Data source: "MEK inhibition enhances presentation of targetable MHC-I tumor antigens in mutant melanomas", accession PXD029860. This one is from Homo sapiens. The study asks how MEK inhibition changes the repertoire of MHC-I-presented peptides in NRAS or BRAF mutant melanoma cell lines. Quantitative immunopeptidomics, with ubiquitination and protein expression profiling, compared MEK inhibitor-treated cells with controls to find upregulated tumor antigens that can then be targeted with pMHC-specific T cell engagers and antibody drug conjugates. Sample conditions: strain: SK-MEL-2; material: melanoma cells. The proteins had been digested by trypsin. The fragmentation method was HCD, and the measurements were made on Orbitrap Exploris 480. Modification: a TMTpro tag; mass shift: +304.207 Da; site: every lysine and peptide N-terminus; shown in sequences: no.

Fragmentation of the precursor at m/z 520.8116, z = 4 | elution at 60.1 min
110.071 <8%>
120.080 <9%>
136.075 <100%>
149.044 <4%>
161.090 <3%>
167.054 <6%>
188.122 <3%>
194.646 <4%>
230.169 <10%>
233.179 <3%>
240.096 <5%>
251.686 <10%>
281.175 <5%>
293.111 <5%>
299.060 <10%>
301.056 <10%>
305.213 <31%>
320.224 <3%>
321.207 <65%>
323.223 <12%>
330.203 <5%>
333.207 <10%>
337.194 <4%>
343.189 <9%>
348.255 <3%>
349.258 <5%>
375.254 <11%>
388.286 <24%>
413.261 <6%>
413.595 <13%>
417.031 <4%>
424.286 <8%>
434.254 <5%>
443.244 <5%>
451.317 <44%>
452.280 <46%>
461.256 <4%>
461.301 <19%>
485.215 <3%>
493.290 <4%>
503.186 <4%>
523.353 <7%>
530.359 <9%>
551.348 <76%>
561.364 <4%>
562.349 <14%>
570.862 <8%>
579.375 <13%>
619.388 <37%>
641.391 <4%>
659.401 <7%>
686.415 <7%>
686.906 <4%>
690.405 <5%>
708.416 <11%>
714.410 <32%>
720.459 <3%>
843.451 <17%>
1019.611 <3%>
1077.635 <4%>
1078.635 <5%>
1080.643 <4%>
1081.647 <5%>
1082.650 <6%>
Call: FVYEPKEQK
Reliability: confident
Alternative assignments: none found
Formula: C79[13C]21H157N15[15N]6O25 | Precursor mass error: -0.6 ppm | Share of listed intensity explained: 61% | Bond coverage: 8 of 8 | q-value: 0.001 | Taxon: Homo sapiens | Observed mass: 2079.217 Da | Termini: one end was not made by the enzyme
Marked peaks:
136.075 → immonium Y
551.348 → b2
452.280 → b1
451.317 → y1
619.388 → y5^2
714.410 → b3
305.213 → whole tag
843.451 → b4
562.349 → y2-NH3
579.375 → y2
708.416 → y3
530.359 → int(PK)
120.080 → immonium F
424.286 → a1
570.862 → y4^2
659.401 → int(EPK)
523.353 → a2
686.415 → a3
413.261 → y5^3
293.111 → int(YE)
690.405 → y3-H2O
686.906 → b6^2
561.364 → y2-H2O
641.391 → int(EPK-H2O)